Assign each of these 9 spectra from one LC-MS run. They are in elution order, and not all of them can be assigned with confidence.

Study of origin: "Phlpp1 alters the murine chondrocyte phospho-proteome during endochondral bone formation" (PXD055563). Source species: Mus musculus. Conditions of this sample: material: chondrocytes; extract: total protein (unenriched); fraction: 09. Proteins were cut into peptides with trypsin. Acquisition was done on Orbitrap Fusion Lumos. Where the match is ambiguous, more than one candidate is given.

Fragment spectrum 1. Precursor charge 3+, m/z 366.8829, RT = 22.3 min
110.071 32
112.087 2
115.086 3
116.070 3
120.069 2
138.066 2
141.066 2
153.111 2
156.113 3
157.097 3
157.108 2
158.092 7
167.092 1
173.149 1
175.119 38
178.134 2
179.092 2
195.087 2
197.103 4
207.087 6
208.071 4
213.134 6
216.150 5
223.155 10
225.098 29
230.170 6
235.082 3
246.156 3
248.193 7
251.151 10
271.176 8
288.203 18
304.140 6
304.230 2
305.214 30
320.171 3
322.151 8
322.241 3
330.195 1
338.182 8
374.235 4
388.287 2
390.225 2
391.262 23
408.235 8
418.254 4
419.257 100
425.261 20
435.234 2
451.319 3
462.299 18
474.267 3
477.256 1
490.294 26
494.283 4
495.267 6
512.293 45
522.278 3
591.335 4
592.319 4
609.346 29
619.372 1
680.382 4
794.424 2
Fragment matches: y1 at 175.12, y2 at 288.20, y3 at 425.26, y3(2+) at 213.13, y4 at 512.29, y5 at 609.35, y6 at 680.38, b1 at 419.26, b2 at 490.29, y1-H2O at 157.11, y1-NH3 at 158.09, y2-NH3 at 271.18, y3-NH3 at 408.24, y4-H2O at 494.28, y4-NH3 at 495.27, y5-H2O at 591.34, y5-NH3 at 592.32, a1 at 391.26, a2 at 462.30, internal SH-CO at 197.10, internal SH-H2O at 207.09, internal HI-CO at 223.16, internal SH at 225.10, internal HI at 251.15, internal PSH-H2O at 304.14, internal SHI-H2O at 320.17, internal PSH at 322.15, internal SHI at 338.18, internal PSHI at 435.23, imm H at 110.07, imm R-NH3 at 112.09, intact tag at 305.21
Best match: [TMTpro]-NAPSHIR - secure, 99%
Chemical formula: C41[13C]7H80N14[15N]2O13 | Precursor mass error: +0.2 ppm | Matched intensity: 86% | Bond coverage: 6 of 6 | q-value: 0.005

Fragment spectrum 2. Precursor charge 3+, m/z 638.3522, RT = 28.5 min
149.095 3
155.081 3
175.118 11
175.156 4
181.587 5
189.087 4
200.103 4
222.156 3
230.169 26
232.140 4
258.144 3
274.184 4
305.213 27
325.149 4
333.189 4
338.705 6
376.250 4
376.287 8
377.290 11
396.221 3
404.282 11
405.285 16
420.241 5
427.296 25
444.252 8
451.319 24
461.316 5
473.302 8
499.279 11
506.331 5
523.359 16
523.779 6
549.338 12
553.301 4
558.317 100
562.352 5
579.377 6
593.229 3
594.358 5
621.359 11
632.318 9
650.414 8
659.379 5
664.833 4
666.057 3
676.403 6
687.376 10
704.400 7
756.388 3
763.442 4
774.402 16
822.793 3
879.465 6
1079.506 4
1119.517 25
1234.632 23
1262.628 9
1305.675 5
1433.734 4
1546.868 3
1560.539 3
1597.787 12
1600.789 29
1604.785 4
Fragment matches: y1 at 451.32, y2 at 579.38, y3 at 650.41, b1 at 461.32, b3 at 704.40, b4(2+) at 396.22, b7(2+) at 523.78, b9 at 1262.63, y2-NH3 at 562.35, b3-NH3 at 687.38, b4-NH3 at 774.40, a3 at 676.40, a9 at 1234.63, intact tag at 305.21
Best match: [TMTpro]-RNESPGTSEAQK[TMTpro] isolated at M+1 - secure, 99%
Chemical formula: C67[13C]14H136N20[15N]4O28 | Matched intensity: 24% | Bond coverage: 7 of 11 | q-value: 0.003 | Taxon: Mus musculus

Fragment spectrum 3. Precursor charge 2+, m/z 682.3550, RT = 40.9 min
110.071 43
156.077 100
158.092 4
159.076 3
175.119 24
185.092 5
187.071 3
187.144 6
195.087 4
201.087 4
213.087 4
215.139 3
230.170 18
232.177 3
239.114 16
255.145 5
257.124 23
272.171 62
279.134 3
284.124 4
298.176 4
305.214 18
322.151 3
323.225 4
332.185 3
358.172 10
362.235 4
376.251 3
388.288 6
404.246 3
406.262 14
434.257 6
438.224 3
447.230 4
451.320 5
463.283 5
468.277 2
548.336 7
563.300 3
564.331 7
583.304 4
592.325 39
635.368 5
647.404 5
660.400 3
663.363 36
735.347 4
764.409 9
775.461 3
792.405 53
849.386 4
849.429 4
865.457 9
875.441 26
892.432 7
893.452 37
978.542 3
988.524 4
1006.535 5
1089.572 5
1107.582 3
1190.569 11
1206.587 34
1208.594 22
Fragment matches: y1 at 156.08, y2 at 257.12, y3 at 358.17, b1 at 406.26, b2 at 463.28, b3 at 592.33, b4 at 663.36, b5 at 792.41, b6 at 893.45, b7 at 1006.54, b8 at 1107.58, y2-H2O at 239.11, b6-H2O at 875.44, b7-H2O at 988.52, b8-H2O at 1089.57, a3 at 564.33, a4 at 635.37, a5 at 764.41, a6 at 865.46, a7 at 978.54, internal GE-CO at 159.08, internal GE at 187.07, internal TI-CO at 187.14, internal EA at 201.09, internal TI at 215.14, imm H at 110.07, intact tag at 305.21
Best match: [TMTpro]-TGEAETITTH - secure, 99%
Chemical formula: C51[13C]7H95N13[15N]2O22 | Precursor mass error: +0.2 ppm | Matched intensity: 62% | Bond coverage: 9 of 9 | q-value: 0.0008

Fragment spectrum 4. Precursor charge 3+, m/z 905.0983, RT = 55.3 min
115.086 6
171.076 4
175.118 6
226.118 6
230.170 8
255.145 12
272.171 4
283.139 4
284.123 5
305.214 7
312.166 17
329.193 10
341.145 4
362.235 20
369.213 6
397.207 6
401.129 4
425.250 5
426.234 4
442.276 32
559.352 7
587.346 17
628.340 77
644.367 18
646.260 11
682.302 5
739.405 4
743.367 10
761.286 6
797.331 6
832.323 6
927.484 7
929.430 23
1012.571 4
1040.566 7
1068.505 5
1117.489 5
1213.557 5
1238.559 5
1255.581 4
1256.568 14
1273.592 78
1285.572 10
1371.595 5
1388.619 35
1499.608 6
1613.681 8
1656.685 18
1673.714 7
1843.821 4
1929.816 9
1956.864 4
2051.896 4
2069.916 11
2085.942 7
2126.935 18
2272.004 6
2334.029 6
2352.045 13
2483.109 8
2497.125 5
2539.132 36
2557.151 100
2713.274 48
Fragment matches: y1 at 175.12, y2 at 272.17, y3 at 329.19, y4 at 442.28, y6 at 628.34, y7 at 743.37, y9 at 929.43, y12 at 1273.59, y13 at 1388.62, y16 at 1673.71, y18 at 1843.82, y19 at 1956.86, y20 at 2069.92, y21 at 2126.94, y23 at 2352.05, b1 at 362.24, b3 at 587.35, b4 at 644.37, b7 at 927.48, b8 at 1040.57, b18 at 2085.94, b20 at 2272.00, y2-NH3 at 255.15, y3-NH3 at 312.17, y4-NH3 at 425.25, y10-NH3 at 1068.51, y12-H2O at 1255.58, y12-NH3 at 1256.57, y13-NH3 at 1371.60, y16-NH3 at 1656.69, y20-H2O at 2051.90, y23-H2O at 2334.03, b5-H2O at 739.41, a3 at 559.35, a8 at 1012.57, precursor at 2713.27, internal GP[Oxidation] at 171.08, internal PQ at 226.12, internal PQG at 283.14, internal GP[Oxidation]P[Oxidation] at 284.12, internal GP[Oxidation]P[Oxidation]G at 341.15, internal P[Oxidation]P[Oxidation]GL at 397.21, internal P[Oxidation]GDD at 401.13, intact tag at 305.21
Best match: [TMTpro]-GPQGP[Oxidation]P[Oxidation]GLP[Oxidation]GDDGMRGEDGEIGPR - favoured, 75%

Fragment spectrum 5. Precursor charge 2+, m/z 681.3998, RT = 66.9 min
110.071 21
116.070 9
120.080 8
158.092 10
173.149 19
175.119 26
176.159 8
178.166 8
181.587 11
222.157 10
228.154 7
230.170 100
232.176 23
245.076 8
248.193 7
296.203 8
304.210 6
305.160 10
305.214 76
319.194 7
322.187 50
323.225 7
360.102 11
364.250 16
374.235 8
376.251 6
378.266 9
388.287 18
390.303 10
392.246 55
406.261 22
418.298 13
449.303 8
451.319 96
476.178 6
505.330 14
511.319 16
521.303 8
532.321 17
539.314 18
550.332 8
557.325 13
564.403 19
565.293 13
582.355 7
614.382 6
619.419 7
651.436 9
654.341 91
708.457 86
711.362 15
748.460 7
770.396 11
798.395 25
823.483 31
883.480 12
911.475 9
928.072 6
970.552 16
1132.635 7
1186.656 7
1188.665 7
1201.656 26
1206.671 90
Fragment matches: y1 at 451.32, y2 at 564.40, y3 at 651.44, y4 at 708.46, y5 at 823.48, y6 at 970.55, b1 at 392.25, b2 at 539.31, b3 at 654.34, b4 at 711.36, b5 at 798.40, b6 at 911.48, b2-H2O at 521.30, a1 at 364.25, a2 at 511.32, a5 at 770.40, a6 at 883.48, imm F at 120.08, intact tag at 305.21
Best match: [TMTpro]-SFN[Deamidated]GSLK[TMTpro] - secure, 99%
Chemical formula: C49[13C]14H102N10[15N]4O18 | Precursor mass error: +0.2 ppm | Matched intensity: 47% | Bond coverage: 6 of 6 | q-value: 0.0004 | Taxon: Mus musculus

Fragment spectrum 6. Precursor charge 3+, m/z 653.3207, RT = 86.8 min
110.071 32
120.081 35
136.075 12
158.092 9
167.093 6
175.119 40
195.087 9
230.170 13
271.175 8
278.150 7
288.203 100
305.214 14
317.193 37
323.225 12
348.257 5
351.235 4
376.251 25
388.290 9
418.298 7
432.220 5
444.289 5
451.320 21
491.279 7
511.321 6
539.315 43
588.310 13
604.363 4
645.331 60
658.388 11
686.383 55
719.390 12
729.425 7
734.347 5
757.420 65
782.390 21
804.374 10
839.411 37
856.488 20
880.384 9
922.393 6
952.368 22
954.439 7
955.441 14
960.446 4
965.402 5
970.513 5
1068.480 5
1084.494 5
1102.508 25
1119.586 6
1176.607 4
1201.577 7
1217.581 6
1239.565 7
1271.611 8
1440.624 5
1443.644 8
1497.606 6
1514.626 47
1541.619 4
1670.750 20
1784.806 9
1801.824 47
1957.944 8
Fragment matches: y1 at 175.12, y2 at 288.20, y6 at 734.35, y11 at 1239.57, b2 at 491.28, b3 at 604.36, b4 at 719.39, b13 at 1670.75, y1-NH3 at 158.09, y2-NH3 at 271.18, y8-NH3 at 965.40, precursor at 1957.94, intact tag at 305.21
Best match: [TMTpro]-GEIDASVPEMEADLR with a sodium ion in place of a proton (+21.982 Da); the site is not settled - uncertain, 40%

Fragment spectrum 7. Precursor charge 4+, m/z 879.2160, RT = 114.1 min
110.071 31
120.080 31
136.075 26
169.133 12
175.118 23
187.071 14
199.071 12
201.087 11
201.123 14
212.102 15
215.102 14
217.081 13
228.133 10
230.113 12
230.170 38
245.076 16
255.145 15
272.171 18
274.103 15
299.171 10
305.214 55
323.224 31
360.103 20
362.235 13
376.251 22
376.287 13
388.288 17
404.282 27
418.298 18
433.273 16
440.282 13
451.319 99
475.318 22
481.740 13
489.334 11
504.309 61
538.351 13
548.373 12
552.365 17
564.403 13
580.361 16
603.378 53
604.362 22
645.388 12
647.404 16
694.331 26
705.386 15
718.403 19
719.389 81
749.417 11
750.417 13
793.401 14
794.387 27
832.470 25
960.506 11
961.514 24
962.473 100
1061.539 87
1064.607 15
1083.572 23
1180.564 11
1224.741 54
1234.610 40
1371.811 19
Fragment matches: y1 at 451.32, y2 at 580.36, y5 at 1224.74, y6 at 1371.81, b1 at 362.24, b2 at 433.27, b3 at 504.31, b4 at 603.38, b5 at 718.40, b7 at 962.47, b8 at 1061.54, y5-NH3(2+) at 604.36, internal DED at 360.10, internal PK[TMTpro]D at 645.39, imm F at 120.08, intact tag at 305.21
Best match: [TMTpro]-GAAVDEDVVTSVADEMTFFPK[TMTpro]DEK[TMTpro] isolated at M+1 - probable, 90%
Chemical formula: C137[13C]21H249N29[15N]6O51S | Matched intensity: 43% | Bond coverage: 11 of 23 | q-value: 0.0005 | Taxon: Mus musculus

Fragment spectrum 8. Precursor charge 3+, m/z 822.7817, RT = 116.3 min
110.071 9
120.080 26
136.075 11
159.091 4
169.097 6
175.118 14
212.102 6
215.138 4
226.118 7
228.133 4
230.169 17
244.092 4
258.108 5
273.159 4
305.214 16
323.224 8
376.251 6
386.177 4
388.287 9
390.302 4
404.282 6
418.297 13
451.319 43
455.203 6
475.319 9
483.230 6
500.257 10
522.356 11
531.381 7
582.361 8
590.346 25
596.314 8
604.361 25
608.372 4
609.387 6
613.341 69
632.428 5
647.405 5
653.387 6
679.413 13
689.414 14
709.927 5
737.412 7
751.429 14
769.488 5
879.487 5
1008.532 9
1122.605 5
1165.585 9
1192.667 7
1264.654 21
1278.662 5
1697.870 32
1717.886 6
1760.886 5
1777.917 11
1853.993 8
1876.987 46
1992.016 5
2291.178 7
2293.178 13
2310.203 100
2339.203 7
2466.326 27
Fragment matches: y1 at 175.12, y4 at 500.26, y5 at 613.34, y15 at 1777.92, y16 at 1876.99, y17 at 1992.02, b2 at 475.32, b3 at 590.35, b4 at 689.41, b14 at 1853.99, y3-NH3 at 386.18, y4-NH3 at 483.23, y5-NH3 at 596.31, y15-NH3 at 1760.89, precursor at 2466.33, imm Y at 136.08, intact tag at 305.21
Best match: [TMTpro]-GLDVPQVSLIINYDLPNNR + a sodium ion in place of a proton (+21.982 Da) (site open) - uncertain, 40%

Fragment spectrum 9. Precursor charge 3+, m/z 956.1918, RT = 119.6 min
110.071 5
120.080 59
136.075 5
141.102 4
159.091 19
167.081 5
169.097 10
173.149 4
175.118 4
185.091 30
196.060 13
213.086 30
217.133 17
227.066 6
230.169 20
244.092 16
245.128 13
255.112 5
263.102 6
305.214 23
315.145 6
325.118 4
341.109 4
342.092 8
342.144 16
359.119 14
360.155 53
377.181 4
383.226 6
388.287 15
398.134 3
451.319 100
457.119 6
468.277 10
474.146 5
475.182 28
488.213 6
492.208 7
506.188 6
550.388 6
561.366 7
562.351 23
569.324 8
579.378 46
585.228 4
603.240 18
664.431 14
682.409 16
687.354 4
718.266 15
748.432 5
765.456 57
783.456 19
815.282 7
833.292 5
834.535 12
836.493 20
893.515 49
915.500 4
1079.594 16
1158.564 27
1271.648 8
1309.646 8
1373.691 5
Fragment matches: y1 at 451.32, y2 at 550.39, y3 at 664.43, y5 at 834.54, b1 at 468.28, b2 at 569.32, b3 at 682.41, b4 at 783.46, b7 at 1158.56, b8 at 1271.65, internal LTPA at 383.23, imm Y at 136.08, intact tag at 305.21
Best match: [TMTpro]-YTLTMEDLTPALSEYGINVK[TMTpro] - probable, 90%
Chemical formula: C117[13C]14H210N24[15N]4O40S | Precursor mass error: +7.1 ppm | Matched intensity: 26% | Bond coverage: 10 of 19 | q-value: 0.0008 | Taxon: Mus musculus